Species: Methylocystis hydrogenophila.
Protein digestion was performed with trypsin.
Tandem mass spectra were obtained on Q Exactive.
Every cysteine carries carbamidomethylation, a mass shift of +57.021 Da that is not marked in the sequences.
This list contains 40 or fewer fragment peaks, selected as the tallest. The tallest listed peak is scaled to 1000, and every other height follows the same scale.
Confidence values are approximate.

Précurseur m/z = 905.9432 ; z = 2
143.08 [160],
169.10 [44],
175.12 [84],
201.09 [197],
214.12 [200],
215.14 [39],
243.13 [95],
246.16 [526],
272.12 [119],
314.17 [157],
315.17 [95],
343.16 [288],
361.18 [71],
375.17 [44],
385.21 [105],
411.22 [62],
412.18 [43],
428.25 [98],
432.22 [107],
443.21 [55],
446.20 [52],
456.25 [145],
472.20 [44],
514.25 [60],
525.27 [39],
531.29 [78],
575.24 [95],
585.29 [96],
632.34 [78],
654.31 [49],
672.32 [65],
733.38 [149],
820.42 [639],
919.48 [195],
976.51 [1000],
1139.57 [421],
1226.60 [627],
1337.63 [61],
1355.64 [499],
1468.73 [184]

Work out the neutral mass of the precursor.
Evaluating 2 × (m/z − 1.00728) gives 1809.872 Da.

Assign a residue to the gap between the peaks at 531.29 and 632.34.
The gap equals 101.05 and corresponds to threonine (T), which has a residue mass of 101.05.

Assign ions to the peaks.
{"175.12": "y1", "246.16": "y2", "361.18": "y3", "432.22": "y4", "531.29": "y5", "632.34": "y6", "733.38": "y7", "820.42": "y8", "919.48": "y9", "976.51": "y10", "1139.57": "y11", "1226.60": "y12", "1355.64": "y13", "1468.73": "y14", "143.08": "b2", "214.12": "b3", "343.16": "b4", "456.25": "b5", "585.29": "b6", "672.32": "b7", "1337.63": "y13-H2O", "654.31": "b7-H2O", "315.17": "a4", "428.25": "a5", "201.09": "AE internal", "215.14": "EL-CO internal", "243.13": "EL internal", "272.12": "AAE internal", "314.17": "AEL internal", "385.21": "AAEL internal", "443.21": "AELE internal"}

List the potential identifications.
AAAELESYGVSTTVADAR
Match probability: 99%

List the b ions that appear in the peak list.
b2, b3, b4, b5, b6 and b7.

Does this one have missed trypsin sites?
None.

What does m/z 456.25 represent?
m/z 456.25 represents b5, namely the first 5 residues (AAAEL), charge 1+.